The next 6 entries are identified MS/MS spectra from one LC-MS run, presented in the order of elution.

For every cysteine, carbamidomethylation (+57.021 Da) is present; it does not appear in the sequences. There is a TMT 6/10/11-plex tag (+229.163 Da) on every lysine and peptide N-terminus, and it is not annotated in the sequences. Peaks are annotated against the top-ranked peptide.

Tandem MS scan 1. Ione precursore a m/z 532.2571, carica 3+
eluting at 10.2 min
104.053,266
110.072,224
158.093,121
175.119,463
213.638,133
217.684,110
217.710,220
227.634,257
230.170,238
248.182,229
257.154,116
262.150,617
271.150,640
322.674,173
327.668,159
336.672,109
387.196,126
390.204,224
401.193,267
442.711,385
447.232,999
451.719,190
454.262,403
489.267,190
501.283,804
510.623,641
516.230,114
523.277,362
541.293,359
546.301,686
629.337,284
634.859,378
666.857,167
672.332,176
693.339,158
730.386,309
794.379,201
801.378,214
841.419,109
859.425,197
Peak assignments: {"104.053": "Imm-M", "110.072": "Imm-H", "158.093": "y1-NH3+", "175.119": "y1+", "227.634": "b2++", "230.170": "tag ion", "262.150": "b3-H2O++", "271.150": "b3++", "327.668": "b4-H2O++", "336.672": "b4++", "401.193": "b5++", "442.711": "b6-H2O++", "447.232": "y4+", "451.719": "b6++", "454.262": "b2+", "516.230": "b7-H2O++", "523.277": "b3-H2O+", "541.293": "b3+", "546.301": "y5+", "629.337": "y6-CH4SO+", "672.332": "b4+", "693.339": "y6+", "730.386": "y7-CH4SO+", "794.379": "y7+", "801.378": "b5+", "859.425": "y8-CH4SO+"}
Sequence: SHSMETM[+15.9949]VGSQR (confidence 99%)
Theoretical neutral mass: 1593.7442 Da

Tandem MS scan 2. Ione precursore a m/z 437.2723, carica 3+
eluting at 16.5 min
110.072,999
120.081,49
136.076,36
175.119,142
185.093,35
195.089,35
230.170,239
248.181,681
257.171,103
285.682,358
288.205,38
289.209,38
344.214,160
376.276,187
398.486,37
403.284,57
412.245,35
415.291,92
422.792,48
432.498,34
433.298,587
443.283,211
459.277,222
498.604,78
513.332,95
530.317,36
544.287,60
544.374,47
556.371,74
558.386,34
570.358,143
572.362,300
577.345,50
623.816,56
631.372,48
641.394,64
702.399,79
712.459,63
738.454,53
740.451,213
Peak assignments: {"110.072": "Imm-H", "195.089": "internal HG", "230.170": "tag ion", "285.682": "y3++", "376.276": "y1+", "415.291": "y2-H2O+", "433.298": "y2+", "459.277": "b2+", "570.358": "y3+", "572.362": "b3+", "641.394": "y4+", "712.459": "a5+", "738.454": "y5+", "740.451": "b5+"}
Sequence: TQLPAHGK (confidence 99%)
Theoretical neutral mass: 1308.7920 Da
Protein: Fras1 related extracellular matrix 1 (Frem1, A0A0G2KB00)
Organism: Rattus norvegicus

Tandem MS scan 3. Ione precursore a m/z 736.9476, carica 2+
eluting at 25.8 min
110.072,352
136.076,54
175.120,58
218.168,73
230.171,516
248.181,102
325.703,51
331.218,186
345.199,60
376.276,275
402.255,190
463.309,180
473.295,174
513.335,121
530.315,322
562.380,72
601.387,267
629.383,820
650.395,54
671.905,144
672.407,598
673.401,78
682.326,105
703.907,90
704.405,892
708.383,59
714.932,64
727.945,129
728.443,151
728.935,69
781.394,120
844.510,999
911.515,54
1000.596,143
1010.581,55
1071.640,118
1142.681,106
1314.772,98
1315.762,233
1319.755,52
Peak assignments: {"230.171": "tag ion", "331.218": "b1+", "376.276": "y1+", "402.255": "b2+", "463.309": "y2+", "473.295": "b3+", "530.315": "b4+", "562.380": "y3+", "601.387": "a5+", "629.383": "b5+", "727.945": "prec-H2O++", "728.443": "prec-NH3++", "844.510": "y6+", "911.515": "b8+", "1000.596": "y8+", "1010.581": "b9+", "1071.640": "y9+", "1142.681": "y10+"}
Sequence: TAAGVPANVSK (confidence 99%)
Theoretical neutral mass: 1471.8764 Da
Protein: RALBP1 associated Eps domain containing 1 (Reps1, A0ABK0LDV5)
Organism: Rattus norvegicus

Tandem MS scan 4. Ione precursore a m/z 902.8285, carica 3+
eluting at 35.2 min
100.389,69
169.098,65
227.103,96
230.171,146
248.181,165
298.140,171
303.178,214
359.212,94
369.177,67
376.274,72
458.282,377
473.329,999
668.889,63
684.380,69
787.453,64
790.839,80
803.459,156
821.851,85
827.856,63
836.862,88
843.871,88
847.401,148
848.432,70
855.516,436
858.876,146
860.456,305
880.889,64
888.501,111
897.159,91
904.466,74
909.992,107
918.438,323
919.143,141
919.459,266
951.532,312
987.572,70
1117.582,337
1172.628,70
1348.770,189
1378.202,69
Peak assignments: {"230.171": "tag ion", "376.274": "y1+", "473.329": "y2+", "668.889": "b10++", "787.453": "y5+", "860.456": "b13++", "888.501": "y6+", "897.159": "prec-NH3+++", "909.992": "b14++", "987.572": "y7+", "1117.582": "b18++"}
Sequence: QLVARPDVVEMHDVTAQDPK (confidence 90%)
Theoretical neutral mass: 2705.4576 Da
Protein: Splicing factor 3b, subunit 2 (Predicted), isoform CRA_a (Sf3b2, A6HZ38)
Organism: Rattus norvegicus
Probably mixed in: EVPEGPIPPSTPK [z=2] - b2+ 458.282, b4+ 684.380, y6+ 855.516, b7+ 951.532, y11+ 1348.770

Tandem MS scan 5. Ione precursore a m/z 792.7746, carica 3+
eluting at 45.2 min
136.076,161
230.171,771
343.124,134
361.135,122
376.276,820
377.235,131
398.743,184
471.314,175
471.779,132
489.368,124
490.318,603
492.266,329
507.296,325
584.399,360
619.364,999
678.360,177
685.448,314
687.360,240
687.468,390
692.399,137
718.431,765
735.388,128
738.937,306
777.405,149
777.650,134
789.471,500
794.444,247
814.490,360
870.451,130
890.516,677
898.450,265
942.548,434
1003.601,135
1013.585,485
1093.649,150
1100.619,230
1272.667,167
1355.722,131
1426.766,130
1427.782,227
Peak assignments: {"230.171": "tag ion", "361.135": "internal SGDT", "376.276": "y1+", "471.314": "b3+", "490.318": "y2+", "584.399": "b4+", "619.364": "y3+", "685.448": "b5+", "718.431": "y4+", "789.471": "y5+", "814.490": "b6+", "890.516": "y6+", "942.548": "b7+", "1003.601": "y7+", "1013.585": "b8+", "1100.619": "b9+", "1272.667": "b11+"}
Sequence: AGLLTEQASGDTLTAVENK (confidence 99%)
Theoretical neutral mass: 2375.2950 Da
Protein: Vacuolar protein sorting-associated protein 33B (Vps33b, Q63616)
Organism: Rattus norvegicus

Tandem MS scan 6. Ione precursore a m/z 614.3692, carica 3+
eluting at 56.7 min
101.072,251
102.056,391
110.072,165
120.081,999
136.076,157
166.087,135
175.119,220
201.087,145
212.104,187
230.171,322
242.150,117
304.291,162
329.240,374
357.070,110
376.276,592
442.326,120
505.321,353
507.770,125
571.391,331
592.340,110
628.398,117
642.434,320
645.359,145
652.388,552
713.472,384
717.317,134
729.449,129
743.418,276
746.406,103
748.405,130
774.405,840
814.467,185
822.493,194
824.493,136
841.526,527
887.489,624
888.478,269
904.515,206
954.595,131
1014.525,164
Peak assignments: {"101.072": "Imm-Q", "102.056": "Imm-E", "175.119": "y1+", "230.171": "tag ion", "242.150": "internal AGI", "329.240": "b1+", "571.391": "y5+", "642.434": "y6+", "645.359": "b4+", "713.472": "y7+", "746.406": "a5+", "774.405": "b5+", "824.493": "y8-NH3+", "841.526": "y8+", "887.489": "b6+"}
Sequence: VVGCELIQAAGILLR (confidence 99%)
Theoretical neutral mass: 1840.0807 Da

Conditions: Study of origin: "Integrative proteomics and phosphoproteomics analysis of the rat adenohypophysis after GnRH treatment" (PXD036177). Material from Rattus norvegicus was analysed. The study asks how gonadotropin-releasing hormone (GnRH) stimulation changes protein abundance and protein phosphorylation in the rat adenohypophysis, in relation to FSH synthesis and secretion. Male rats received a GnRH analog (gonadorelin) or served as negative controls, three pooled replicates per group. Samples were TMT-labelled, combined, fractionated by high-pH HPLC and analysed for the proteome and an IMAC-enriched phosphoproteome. Sample conditions: material: adenohypophysis; multiplexed conditions: negative control and GnRH (gonadorelin) treated. Protease for the digest: trypsin. Instrument: Q Exactive HF (fragmentation by HCD).